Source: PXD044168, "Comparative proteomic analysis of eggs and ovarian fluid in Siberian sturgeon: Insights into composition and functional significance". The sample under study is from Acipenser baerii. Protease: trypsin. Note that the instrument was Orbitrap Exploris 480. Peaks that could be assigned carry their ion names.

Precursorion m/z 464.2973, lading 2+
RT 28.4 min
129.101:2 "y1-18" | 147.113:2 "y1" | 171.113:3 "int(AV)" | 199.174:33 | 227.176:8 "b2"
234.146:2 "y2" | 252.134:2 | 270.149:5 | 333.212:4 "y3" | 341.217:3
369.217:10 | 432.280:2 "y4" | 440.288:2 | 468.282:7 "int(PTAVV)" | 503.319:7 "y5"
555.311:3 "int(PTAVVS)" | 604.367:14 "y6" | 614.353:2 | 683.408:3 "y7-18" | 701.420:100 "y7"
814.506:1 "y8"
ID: LIPTAVVSK
Probability: 50%
Alternative assignments: ILPTAVVSK, 50%